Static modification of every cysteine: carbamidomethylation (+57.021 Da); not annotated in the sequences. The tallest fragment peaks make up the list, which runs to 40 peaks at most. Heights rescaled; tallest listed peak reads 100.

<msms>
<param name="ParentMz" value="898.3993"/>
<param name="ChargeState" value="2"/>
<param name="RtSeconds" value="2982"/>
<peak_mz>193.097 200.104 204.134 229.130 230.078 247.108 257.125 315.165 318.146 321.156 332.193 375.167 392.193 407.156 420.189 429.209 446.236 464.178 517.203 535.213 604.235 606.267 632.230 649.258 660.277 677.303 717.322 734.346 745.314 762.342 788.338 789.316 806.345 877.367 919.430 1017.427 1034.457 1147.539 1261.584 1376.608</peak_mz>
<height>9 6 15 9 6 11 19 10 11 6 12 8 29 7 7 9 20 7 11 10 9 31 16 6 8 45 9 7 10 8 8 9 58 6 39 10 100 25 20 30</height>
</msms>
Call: AGAGYDNIDIEACNQGK [almost certain]
Chemical formula: C73H114N22O29S; Precursor mass error: -0.1 ppm; Matched intensity: 90%; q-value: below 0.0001; Neutral mass: 1794.784 Da; Order not shown by the fragments: A1-A3, G16-K17
What each peak is: 204.134 is y2, 332.193 is y3, 446.236 is y4, 606.267 is y5, 677.303 is y6, 806.345 is y7, 919.430 is y8, 1034.457 is y9, 1147.539 is y10, 1261.584 is y11, 1376.608 is y12, 200.104 is b3, 257.125 is b4, 420.189 is b5, 535.213 is b6, 649.258 is b7, 762.342 is b8, 877.367 is b9, 315.165 is y3-17, 429.209 is y4-17, 660.277 is y6-17, 788.338 is y7-18, 789.316 is y7-17, 1017.427 is y9-17, 517.203 is b6-18, 632.230 is b7-17, 745.314 is b8-17, 229.130 is a4, 392.193 is a5, 734.346 is a8, 230.078 is internal DN, 407.156 is internal AGYD

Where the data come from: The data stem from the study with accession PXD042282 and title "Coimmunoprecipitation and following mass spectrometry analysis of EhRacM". The sample derives from Entamoeba histolytica HM-1:IMSS. Experimental condition: strain: HM-1:IMSS; material: trophozoites; genotype: HA-EhRacM overexpression; treatment: DSP crosslinking; medium: BIS medium; extract: anti-HA co-immunoprecipitation eluate. The sample was digested using trypsin. Which instrument? Orbitrap Fusion Lumos.